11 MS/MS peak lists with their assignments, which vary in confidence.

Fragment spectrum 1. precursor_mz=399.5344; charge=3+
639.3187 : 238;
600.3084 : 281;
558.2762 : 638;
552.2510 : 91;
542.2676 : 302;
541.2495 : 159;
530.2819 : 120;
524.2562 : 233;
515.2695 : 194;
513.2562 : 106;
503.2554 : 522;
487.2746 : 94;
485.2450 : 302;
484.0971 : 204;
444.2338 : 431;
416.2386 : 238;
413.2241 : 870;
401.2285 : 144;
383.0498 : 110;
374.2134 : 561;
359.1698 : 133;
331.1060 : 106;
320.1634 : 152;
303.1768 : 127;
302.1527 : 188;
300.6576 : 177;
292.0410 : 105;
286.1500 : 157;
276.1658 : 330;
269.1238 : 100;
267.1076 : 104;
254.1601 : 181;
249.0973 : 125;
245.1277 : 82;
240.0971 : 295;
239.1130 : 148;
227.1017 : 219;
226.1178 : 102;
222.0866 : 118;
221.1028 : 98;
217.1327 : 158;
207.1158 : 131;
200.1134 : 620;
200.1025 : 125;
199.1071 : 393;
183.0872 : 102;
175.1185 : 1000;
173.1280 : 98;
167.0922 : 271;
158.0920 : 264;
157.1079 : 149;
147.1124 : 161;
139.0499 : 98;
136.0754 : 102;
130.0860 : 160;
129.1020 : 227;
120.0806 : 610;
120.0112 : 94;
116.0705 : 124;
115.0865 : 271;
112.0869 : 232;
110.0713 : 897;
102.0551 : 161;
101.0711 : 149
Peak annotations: y1 175.1185 | y2 276.1658 | y3 413.2241 | y3++ 207.1158 | y4 542.2676 | y5 639.3187 | y5++ 320.1634 | b1 200.1134 | b3 444.2338 | b4 558.2762 | y1-H2O 157.1079 | y1-NH3 158.0920 | y4-H2O 524.2562 | b4-NH3 541.2495 | a3 416.2386 | a4 530.2819 | int. PE-CO 199.1071 | int. PF-CO 217.1327 | int. HT-H2O 221.1028 | int. PE 227.1017 | int. HT 239.1130 | int. PF 245.1277 | int. EH-H2O 249.0973 | int. EH 267.1076 | int. PFN 359.1698 | immonium E 102.0551 | immonium H 110.0713 | immonium R-NH3 112.0869 | immonium F 120.0806
Match: (carb)-RPFNPEHTR
Probability: 80%
Other possibilities: none found

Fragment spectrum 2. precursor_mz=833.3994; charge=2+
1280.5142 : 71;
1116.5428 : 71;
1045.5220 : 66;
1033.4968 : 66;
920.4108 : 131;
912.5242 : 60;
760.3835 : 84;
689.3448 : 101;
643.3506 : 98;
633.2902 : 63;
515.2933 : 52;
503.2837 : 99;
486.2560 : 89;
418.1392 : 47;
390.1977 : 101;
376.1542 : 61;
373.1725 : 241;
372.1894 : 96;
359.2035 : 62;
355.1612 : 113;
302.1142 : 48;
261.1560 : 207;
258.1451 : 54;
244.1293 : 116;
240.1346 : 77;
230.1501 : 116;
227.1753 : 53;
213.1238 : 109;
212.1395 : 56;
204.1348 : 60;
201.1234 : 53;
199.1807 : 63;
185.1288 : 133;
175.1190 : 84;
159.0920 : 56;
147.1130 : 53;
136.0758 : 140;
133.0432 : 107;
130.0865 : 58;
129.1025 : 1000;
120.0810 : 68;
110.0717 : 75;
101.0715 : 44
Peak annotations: y1 147.1130 | y2 204.1348 | y3 261.1560 | y4 390.1977 | y5 503.2837 | y7 689.3448 | y8 760.3835 | y9 920.4108 | y10 1033.4968 | b2 258.1451 | b3 373.1725 | b4 486.2560 | b5 633.2902 | y1-NH3 130.0865 | y3-NH3 244.1293 | y4-H2O 372.1894 | y11-CH4SO 1116.5428 | b2-H2O 240.1346 | b3-H2O 355.1612 | a1 129.1025 | a2 230.1501 | int. DLM(ox) 376.1542 | int. C(cam)AGE 418.1392 | immonium C(cam) 133.0432
Match: (cam)-VTDLM(ox)LC(cam)AGELEGGK
Probability: 70%
Other possibilities: none found

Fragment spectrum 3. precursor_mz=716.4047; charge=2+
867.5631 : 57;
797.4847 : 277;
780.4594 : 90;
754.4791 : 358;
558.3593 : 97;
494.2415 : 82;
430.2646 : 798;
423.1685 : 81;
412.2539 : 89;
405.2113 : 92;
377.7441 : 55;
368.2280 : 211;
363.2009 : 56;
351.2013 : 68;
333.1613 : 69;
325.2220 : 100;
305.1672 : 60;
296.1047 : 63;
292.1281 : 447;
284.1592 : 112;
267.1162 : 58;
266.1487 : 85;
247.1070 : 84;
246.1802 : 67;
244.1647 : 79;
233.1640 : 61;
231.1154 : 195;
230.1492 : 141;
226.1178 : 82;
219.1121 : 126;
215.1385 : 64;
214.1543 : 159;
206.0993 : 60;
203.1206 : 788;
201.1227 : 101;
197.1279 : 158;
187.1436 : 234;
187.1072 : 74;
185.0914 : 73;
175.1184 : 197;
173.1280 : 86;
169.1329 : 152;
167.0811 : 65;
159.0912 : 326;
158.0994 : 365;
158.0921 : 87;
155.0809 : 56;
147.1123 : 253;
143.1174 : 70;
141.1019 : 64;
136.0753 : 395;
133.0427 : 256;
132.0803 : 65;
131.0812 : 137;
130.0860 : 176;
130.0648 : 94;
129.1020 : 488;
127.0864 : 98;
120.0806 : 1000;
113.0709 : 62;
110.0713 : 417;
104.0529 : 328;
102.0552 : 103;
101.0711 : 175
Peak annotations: nothing assigned
Match: unknown

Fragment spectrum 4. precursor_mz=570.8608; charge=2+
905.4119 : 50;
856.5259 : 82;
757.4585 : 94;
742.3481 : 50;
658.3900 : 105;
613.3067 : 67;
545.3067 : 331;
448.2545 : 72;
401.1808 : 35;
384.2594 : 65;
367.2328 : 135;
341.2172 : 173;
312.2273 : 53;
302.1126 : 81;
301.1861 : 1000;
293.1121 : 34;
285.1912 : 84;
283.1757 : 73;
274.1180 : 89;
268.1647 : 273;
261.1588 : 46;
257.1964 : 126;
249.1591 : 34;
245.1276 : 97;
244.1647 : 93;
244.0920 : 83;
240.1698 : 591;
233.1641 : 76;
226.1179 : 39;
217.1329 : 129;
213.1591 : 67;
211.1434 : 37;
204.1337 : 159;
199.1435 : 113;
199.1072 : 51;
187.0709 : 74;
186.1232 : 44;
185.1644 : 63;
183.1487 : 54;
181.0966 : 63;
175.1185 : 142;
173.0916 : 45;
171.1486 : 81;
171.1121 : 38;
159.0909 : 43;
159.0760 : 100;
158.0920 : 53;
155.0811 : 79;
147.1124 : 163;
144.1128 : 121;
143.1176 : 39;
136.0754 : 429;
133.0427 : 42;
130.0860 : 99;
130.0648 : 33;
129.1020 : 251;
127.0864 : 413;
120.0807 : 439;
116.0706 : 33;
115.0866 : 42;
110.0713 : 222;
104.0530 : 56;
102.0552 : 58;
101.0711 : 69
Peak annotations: y1 147.1124 | y2 204.1337 | y3 301.1861 | y4 448.2545 | y5 545.3067 | y6 658.3900 | y7 757.4585 | y8 856.5259 | b2 285.1912 | b3 384.2594 | y1-H2O 129.1020 | y1-NH3 130.0860 | y2-H2O 186.1232 | y3-H2O 283.1757 | b2-NH3 268.1647 | b3-NH3 367.2328 | a1 144.1128 | a2 257.1964 | int. PG-CO 127.0864 | int. PG 155.0811 | int. VV-CO 171.1486 | int. LP-CO 183.1487 | int. LV-CO 185.1644 | int. VV 199.1435 | int. LP 211.1434 | int. LV 213.1591 | int. PF-CO 217.1329 | int. PF 245.1276 | int. LVV 312.2273 | immonium F 120.0807
Match: (carb)-KLVVLPFPGK
Probability: 65%
Other possibilities: K(carb)LVVLPFPGK [20%]
Too few site-determining ions to place the modification firmly.
Source protein: Fetuin-B (Fetub, Q9QX79)

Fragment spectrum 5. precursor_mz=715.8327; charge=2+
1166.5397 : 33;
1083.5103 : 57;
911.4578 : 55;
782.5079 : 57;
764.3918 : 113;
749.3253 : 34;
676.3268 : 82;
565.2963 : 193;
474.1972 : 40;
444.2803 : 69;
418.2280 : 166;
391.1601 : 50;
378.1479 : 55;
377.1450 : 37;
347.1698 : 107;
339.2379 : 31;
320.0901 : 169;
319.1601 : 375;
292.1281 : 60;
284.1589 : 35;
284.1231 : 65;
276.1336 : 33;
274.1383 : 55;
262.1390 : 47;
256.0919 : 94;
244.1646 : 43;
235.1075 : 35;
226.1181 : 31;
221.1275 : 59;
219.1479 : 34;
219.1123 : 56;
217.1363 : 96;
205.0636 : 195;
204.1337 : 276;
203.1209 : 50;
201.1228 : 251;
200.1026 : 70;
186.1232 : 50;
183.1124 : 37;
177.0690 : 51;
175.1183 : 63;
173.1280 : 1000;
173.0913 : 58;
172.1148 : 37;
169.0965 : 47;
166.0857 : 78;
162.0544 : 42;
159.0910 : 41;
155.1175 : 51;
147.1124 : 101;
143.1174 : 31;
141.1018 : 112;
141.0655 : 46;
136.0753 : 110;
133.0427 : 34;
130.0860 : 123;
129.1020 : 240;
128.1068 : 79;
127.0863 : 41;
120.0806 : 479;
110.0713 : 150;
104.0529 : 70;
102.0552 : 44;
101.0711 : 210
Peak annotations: y1 147.1124 | y2 319.1601 | y3 418.2280 | y4 565.2963 | y6 764.3918 | y7 911.4578 | y9 1083.5103 | b2 201.1228 | y1-H2O 129.1020 | y1-NH3 130.0860 | y5-NH3 676.3268 | y10-CH4SO 1166.5397 | b2-H2O 183.1124 | b3-CH4SO 284.1589 | a2 173.1280 | int. M(ox)G-CO 177.0690 | int. AQ 200.1026 | int. M(ox)G 205.0636 | int. FA 219.1123 | int. QF 276.1336 | int. M(ox)GD 320.0901 | int. FAQ 347.1698 | int. GDFA 391.1601 | immonium Q 101.0711 | immonium M 104.0529 | immonium F 120.0806
Match: TVM(ox)GDFAQFVD(cam)K
Probability: 70%
Other possibilities: none found

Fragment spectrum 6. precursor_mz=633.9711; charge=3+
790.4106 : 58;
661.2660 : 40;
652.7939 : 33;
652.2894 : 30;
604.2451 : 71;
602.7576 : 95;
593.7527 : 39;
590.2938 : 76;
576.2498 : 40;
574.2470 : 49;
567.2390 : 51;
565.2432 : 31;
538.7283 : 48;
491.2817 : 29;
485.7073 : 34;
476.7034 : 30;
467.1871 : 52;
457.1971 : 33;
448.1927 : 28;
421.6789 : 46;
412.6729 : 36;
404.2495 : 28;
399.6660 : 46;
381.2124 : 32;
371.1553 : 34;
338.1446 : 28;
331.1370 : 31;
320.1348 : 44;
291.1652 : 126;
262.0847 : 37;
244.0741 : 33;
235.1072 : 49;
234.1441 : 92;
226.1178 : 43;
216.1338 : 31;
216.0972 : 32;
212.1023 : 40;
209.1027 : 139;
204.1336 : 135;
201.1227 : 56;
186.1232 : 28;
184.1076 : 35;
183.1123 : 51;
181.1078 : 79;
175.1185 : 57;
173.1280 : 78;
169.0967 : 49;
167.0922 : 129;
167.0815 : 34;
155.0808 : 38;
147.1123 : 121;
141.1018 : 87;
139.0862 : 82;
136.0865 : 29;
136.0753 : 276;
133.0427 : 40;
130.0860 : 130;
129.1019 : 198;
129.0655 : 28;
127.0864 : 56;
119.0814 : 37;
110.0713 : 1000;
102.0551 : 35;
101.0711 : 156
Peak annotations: y1 147.1123 | y2 234.1441 | b2 209.1027 | b3 338.1446 | b4 467.1871 | b5 661.2660 | b5++ 331.1370 | b6++ 399.6660 | b8++ 485.7073 | b9++ 567.2390 | b10++ 602.7576 | b11++ 652.2894 | y1-H2O 129.1019 | y1-NH3 130.0860 | y2-H2O 216.1338 | b3-H2O 320.1348 | b8-H2O++ 476.7034 | b10-H2O++ 593.7527 | a2 181.1078 | int. SL-CO 173.1280 | int. SL-H2O 183.1123 | int. SL 201.1227 | int. AY 235.1072 | immonium E 102.0551 | immonium H 110.0713 | immonium Y 136.0753 | b11++ isotope 652.7939
Match: HAEEH(cam)HTAYAVYSLSK
Probability: 25%
Other possibilities: HAEEHH(cam)TAYAVYSLSK [10%]
Too few site-determining ions to place the modification firmly.

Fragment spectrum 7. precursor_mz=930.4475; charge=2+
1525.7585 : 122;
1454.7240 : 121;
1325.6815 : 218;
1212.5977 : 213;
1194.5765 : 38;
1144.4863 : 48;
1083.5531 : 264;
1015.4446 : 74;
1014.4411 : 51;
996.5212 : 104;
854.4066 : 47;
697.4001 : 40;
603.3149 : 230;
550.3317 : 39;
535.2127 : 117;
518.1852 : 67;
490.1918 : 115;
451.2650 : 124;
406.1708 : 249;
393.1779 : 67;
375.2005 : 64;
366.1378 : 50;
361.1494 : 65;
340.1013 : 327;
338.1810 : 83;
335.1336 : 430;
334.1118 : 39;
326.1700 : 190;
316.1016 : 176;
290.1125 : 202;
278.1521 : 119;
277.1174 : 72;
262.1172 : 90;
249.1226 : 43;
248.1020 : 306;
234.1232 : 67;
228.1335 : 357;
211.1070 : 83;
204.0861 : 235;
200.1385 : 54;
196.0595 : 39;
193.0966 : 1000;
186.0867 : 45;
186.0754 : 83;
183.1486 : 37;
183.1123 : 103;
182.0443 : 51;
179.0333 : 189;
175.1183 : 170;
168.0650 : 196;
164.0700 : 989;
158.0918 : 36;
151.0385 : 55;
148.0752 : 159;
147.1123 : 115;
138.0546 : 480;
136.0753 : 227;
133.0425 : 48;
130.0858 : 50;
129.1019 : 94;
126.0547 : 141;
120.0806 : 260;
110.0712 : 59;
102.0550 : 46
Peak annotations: y1 175.1183 | y2 338.1810 | y3 451.2650 | y4 550.3317 | y5 697.4001 | y8 996.5212 | y9 1083.5531 | y10 1212.5977 | y11 1325.6815 | y12 1454.7240 | y13 1525.7585 | b2 335.1336 | b3 406.1708 | b4 535.2127 | y1-NH3 158.0918 | y10-H2O 1194.5765 | b4-NH3 518.1852 | a1 193.0966 | int. QFV 375.2005 | immonium E 102.0550 | immonium F 120.0806 | immonium Y 136.0753
Match: (cam)-YNAELESGNQFVLYR
Probability: 65%
Other possibilities: none found

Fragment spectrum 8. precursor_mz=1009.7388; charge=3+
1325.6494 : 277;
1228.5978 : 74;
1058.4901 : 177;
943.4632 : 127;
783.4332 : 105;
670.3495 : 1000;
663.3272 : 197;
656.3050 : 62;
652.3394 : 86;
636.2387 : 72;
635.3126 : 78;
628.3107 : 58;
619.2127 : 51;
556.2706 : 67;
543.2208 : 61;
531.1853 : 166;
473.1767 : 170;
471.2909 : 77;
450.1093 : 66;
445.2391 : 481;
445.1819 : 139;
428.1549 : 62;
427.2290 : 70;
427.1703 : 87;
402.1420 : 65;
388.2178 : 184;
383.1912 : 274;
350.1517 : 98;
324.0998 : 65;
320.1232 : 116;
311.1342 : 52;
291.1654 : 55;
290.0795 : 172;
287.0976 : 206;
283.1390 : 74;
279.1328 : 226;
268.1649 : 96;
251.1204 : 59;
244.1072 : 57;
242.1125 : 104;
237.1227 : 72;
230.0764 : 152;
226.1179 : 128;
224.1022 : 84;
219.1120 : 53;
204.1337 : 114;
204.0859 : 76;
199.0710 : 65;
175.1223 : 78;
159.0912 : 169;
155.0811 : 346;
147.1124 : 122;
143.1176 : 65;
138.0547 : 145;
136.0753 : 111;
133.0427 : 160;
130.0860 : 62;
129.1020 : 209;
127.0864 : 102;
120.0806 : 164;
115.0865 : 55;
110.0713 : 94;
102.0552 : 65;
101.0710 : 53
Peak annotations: y1 147.1124 | y2 204.1337 | y3 291.1654 | y4 388.2178 | y5 445.2391 | y7 670.3495 | y8 783.4332 | y9 943.4632 | y10 1058.4901 | y12 1228.5978 | y13 1325.6494 | y13++ 663.3272 | b2 230.0764 | b3 287.0976 | b4 473.1767 | b5 636.2387 | y1-H2O 129.1020 | y1-NH3 130.0860 | y5-H2O 427.2290 | y6-NH3 556.2706 | y7-H2O 652.3394 | a4 445.1819 | int. PG-CO 127.0864 | int. PG 155.0811 | int. SPG-H2O 224.1022 | int. PQ 226.1179 | int. SPG 242.1125 | int. GW 244.1072 | int. PGL 268.1649 | int. PQG 283.1390 | int. C(cam)E 290.0795 | int. YC(cam) 324.0998 | int. WY 350.1517 | int. PGLD 383.1912 | int. C(cam)SPG 402.1420 | int. C(cam)EC(cam) 450.1093 | int. PGSC(cam)E 531.1853 | int. PGLDC(cam) 543.2208 | int. PGLDC(cam)L 656.3050 | immonium Q 101.0710 | immonium E 102.0552 | immonium C(cam) 133.0427 | immonium Y 136.0753 | immonium W 159.0912
Match: (cam)-GDGWYC(cam)EC(cam)SPGSC(cam)EPGLDC(cam)LPQGPSGK
Probability: 70%
Other possibilities: none found

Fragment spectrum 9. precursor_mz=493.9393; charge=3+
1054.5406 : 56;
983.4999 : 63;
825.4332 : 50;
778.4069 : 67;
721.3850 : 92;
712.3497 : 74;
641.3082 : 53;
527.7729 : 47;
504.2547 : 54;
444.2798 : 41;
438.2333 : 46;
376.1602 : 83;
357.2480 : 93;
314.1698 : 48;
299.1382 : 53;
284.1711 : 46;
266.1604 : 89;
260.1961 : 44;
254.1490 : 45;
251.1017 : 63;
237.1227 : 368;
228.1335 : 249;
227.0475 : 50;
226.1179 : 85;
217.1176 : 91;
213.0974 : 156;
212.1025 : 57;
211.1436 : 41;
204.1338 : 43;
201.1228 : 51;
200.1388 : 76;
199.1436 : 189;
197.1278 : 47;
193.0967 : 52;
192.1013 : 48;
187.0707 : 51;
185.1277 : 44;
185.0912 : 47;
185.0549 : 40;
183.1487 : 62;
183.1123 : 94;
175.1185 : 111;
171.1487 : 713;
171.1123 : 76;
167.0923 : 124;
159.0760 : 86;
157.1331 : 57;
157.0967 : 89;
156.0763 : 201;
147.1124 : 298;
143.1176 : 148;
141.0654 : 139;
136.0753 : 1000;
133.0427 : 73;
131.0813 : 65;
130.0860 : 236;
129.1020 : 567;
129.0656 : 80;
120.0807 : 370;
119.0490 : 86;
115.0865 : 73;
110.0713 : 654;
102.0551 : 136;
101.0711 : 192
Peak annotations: y1 213.0974 | y2 376.1602 | y3 504.2547 | y4 641.3082 | y5 712.3497 | y6 825.4332 | y8 983.4999 | y9 1054.5406 | y9++ 527.7729 | b2 199.1436 | a2 171.1487 | int. VAG 228.1335 | immonium H 110.0713 | immonium Y 136.0753
Match: VVAGVASALAHKYH(cam)
Probability: 75%
Other possibilities: none found

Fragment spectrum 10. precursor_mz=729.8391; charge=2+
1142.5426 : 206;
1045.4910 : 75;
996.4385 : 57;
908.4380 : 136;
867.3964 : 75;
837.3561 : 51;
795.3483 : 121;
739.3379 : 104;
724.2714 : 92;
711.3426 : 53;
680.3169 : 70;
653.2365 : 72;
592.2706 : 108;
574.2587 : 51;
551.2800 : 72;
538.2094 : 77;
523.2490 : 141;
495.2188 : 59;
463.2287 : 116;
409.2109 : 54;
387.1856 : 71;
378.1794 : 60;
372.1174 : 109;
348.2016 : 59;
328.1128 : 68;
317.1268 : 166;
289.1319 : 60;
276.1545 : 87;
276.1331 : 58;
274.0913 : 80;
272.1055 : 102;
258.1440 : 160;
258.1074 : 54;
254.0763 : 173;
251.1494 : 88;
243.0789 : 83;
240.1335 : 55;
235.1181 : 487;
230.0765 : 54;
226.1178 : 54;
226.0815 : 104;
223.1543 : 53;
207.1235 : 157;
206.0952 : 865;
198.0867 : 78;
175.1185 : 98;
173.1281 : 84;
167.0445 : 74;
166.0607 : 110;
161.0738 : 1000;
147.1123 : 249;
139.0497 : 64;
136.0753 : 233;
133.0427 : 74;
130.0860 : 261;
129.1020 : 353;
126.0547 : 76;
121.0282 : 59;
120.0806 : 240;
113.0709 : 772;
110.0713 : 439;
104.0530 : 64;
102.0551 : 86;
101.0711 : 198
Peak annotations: y1 147.1123 | y2 276.1545 | y4 551.2800 | y5 680.3169 | y6 795.3483 | y7 908.4380 | y8 1045.4910 | y8++ 523.2490 | y9 1142.5426 | b2 317.1268 | y1-H2O 129.1020 | y1-NH3 130.0860 | y2-H2O 258.1440 | y3-NH3 387.1856 | a1 161.0738 | a2 289.1319 | int. PHL 348.2016 | int. PHLD 463.2287 | int. HLDE 495.2188 | int. PHLDE 592.2706 | int. PHLDEF 739.3379 | immonium Q 101.0711 | immonium E 102.0551 | immonium M 104.0530 | immonium H 110.0713 | immonium F 120.0806
Match: (cam)-MQPHLDEFQEK
Probability: 70%
Other possibilities: M(cam)QPHLDEFQEK [5%]
Too few site-determining ions to place the modification firmly.

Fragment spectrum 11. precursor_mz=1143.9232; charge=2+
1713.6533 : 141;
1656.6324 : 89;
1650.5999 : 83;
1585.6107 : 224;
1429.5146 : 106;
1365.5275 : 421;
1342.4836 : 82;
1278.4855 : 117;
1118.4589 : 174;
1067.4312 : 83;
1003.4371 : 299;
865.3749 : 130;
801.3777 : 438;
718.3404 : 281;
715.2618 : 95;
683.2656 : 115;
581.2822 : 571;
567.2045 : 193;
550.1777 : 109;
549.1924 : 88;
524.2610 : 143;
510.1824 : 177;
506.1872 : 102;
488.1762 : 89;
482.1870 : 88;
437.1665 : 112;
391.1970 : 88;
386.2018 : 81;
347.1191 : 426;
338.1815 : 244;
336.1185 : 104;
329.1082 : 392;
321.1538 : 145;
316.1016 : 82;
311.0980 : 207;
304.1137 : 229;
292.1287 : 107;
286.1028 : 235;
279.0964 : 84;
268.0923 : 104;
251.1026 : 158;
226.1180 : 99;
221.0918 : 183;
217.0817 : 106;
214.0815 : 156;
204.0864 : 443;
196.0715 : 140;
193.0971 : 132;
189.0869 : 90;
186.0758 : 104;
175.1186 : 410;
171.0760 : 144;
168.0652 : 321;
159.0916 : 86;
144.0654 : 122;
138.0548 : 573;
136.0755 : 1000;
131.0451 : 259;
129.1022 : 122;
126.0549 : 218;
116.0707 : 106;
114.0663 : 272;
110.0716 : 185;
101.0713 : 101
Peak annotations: y1 175.1186 | y2 338.1815 | y3 524.2610 | y4 581.2822 | y5 718.3404 | y6 865.3749 | y8 1067.4312 | y10 1342.4836 | y11 1429.5146 | y11++ 715.2618 | b1 131.0451 | b3 347.1191 | b4 510.1824 | b5 567.2045 | y2-NH3 321.1538 | y6-CH4SO 801.3777 | y8-CH4SO 1003.4371 | y9-CH4SO 1118.4589 | y10-CH4SO 1278.4855 | y11-CH4SO 1365.5275 | y11-CH4SO++ 683.2656 | y13-CH4SO 1585.6107 | b2-H2O 214.0815 | b3-H2O 329.1082 | b5-H2O 549.1924 | a4 482.1870 | int. TD-CO 189.0869 | int. YG-CO 193.0971 | int. TD 217.0817 | int. YG 221.0918 | int. YS 251.1026 | int. DY 279.0964 | int. YGA 292.1287 | int. DYG 336.1185 | int. TDYG 437.1665 | immonium H 110.0716 | immonium Y 136.0755 | immonium W 159.0916
Match: (carb)-STDYGAGYSC(cam)DSDM(ox)HGWYR
Probability: 85%
Other possibilities: none found
Calculated mass: 2285.8378 Da
Bond coverage: 13 of 18
Source protein: Uromodulin (Umod, P27590)

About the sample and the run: The sample derives from Rattus norvegicus. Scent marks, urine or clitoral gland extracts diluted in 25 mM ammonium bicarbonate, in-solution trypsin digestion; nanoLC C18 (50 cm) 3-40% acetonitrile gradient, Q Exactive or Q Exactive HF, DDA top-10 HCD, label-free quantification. The protein sample was treated with trypsin for digestion.